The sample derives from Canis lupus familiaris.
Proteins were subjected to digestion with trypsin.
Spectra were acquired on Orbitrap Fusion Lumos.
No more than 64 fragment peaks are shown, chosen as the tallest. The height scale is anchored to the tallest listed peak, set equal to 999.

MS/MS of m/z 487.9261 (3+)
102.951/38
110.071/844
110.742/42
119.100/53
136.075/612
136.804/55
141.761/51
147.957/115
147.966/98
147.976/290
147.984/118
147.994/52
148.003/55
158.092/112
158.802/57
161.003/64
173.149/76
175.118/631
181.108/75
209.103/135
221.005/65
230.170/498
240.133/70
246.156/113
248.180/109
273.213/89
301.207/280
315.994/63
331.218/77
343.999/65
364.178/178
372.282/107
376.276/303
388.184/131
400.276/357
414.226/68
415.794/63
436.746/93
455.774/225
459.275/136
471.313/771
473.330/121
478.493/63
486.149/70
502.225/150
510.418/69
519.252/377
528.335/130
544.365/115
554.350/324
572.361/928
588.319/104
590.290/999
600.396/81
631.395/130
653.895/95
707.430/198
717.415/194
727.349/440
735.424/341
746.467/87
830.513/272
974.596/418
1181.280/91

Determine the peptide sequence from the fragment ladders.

The precursor is at m/z 487.9261, its charge is 3+, and its neutral mass is 1460.756 Da.

y-ion series, C-terminus onward, starting at 19.018 (water plus a proton):
y1 175.118: +156.100 = R
y? 519.252: +344.134 = an unassigned stretch
y? 590.290: +71.038 = A
y? 727.349: +137.059 = H
Spacing between the final y ion and MH+: 734.41 = an unassigned stretch

b fragments, read from the N-terminus, starting with one proton (1.007):
b1 301.207: +300.200 = A with the terminal +229.16
b2 400.276: +99.069 = V
b3 471.313: +71.037 = A
b4 572.361: +101.048 = T
b5 735.424: +163.063 = Y

That gives [+229.1629]-AVATYHA<gap 344.134>R; these steps do not settle the rest.

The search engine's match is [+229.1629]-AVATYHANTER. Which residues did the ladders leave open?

344.134 = NTE (calculated 344.133)
The whole peptide comes to 1460.757 Da, against 1460.756 measured.

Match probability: 99%
Fragment matches: 590.290 [y5]; 572.361 [b4]; 110.071 [Imm-H]; 471.313 [b3]; 175.118 [y1]; 136.075 [Imm-Y]; 230.170 [intact tag]; 727.349 [y6]; 519.252 [y4]; 400.276 [b2]; 735.424 [b5]; 554.350 [b4-H2O]; 301.207 [b1]; 707.430 [a5]; 717.415 [b5-H2O]; 364.178 [y6^2]; 502.225 [y4-NH3]; 209.103 [internal HA]; 388.184 [y3-NH3]; 544.365 [a4]; 158.092 [y1-NH3]; 372.282 [a2]; 436.746 [b6^2]; 273.213 [a1]; 181.108 [internal HA-CO]